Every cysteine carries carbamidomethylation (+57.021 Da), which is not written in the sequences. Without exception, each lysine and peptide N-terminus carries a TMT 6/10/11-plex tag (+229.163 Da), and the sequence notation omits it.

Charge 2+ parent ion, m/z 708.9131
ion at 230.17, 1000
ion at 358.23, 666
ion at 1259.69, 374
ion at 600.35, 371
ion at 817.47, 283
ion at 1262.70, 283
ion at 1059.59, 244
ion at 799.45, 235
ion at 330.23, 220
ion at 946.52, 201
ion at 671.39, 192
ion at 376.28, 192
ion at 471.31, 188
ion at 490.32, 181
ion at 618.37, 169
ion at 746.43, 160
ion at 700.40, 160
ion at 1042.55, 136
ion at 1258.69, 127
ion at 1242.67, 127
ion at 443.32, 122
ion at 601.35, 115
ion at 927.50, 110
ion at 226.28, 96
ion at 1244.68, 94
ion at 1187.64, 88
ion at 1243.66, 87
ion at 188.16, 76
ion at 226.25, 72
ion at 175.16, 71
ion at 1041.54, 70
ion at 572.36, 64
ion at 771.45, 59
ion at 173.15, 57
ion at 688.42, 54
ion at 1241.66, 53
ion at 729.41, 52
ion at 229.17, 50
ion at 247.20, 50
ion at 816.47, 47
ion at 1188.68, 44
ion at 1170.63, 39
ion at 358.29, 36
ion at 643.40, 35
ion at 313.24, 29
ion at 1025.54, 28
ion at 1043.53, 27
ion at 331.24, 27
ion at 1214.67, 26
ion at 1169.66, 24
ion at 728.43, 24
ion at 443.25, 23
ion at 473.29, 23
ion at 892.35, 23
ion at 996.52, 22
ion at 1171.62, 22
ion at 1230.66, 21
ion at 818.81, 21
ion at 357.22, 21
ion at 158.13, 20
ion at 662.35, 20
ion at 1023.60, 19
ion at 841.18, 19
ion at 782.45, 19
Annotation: intact tag = 230.17 | b1 = 358.23 | b3 = 600.35 | y5 = 817.47 | b5 = 799.45 | a1 = 330.23 | y6 = 946.52 | b4 = 671.39 | y1 = 376.28 | b2 = 471.31 | y2 = 490.32 | y3 = 618.37 | y4 = 746.43 | precursor-NH3^2+ = 700.40 | a2 = 443.32 | y3-NH3 = 601.35 | b6 = 927.50 | b7 = 1041.54 | a3 = 572.36 | a5 = 771.45 | y4-NH3 = 729.41 | y4-H2O = 728.43 | y2-NH3 = 473.29
Leading candidate: QIEAQQNK
Confidence in the match: 0.99
Runners-up: nothing close
Modifications: only the fixed ones
Formula: C55[13C]8H107N15[15N]2O19
Share of listed intensity explained: 64%
Cleavages seen: 7 of 7
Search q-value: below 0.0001
Protein: RNA polymerase II-associated protein 3 (RPAP3, Q9H6T3)
Protein positions: 272-279
Taxon: Homo sapiens
Observed mass: 1415.812 Da

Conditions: The specimen is from Homo sapiens. Cell pellets lysed in SDT buffer, FASP trypsin digestion, TMT 6-plex labelling, high-pH reverse-phase fractionation, nanoLC C18 separation, Orbitrap data-dependent top10 HCD acquisition in positive mode. The proteins had been digested by trypsin. Spectra were acquired by HCD fragmentation; the instrument was Orbitrap Fusion.